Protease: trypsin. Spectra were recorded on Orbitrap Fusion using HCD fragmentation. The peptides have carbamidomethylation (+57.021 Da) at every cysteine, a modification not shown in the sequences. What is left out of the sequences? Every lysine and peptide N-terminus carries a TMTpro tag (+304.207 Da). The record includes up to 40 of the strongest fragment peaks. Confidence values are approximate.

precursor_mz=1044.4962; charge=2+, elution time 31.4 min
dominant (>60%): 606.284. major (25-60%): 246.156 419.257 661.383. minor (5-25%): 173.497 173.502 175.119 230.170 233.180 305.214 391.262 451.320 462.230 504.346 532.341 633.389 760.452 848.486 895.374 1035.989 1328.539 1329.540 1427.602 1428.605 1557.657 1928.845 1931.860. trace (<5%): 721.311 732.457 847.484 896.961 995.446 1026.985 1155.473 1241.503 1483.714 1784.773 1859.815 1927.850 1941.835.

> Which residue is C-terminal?
Residue: arginine (R).

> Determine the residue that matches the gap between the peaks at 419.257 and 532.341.
Spacing 113.084 -> leucine or isoleucine (L/I), residue mass 113.084.

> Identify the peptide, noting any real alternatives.
NLEVSSCVSSDGSSEAR (high)

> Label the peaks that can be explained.
y1 at 175.119 | y2 at 246.156 | whole tag at 305.214 | a1 at 391.262 | b1 at 419.257 | y4 at 462.230 | a2 at 504.346 | b2 at 532.341 | y6 at 606.284 | a3 at 633.389 | b3 at 661.383 | y7 at 721.311 | a4 at 732.457 | b4 at 760.452 | b5 at 847.484 | y9 at 895.374 | p-NH3^2 at 1035.989 | y12 at 1241.503 | y13 at 1328.539 | y13 iso1 at 1329.540 | y14 at 1427.602 | y14 iso1 at 1428.605

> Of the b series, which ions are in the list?
b1, b2, b3, b4 and b5.

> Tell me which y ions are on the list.
y1, y2, y4, y6, y7, y9, y12, y13 and y14.

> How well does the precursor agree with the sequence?
The m/z should be 1044.4954 in theory, so the error is +0.8 ppm.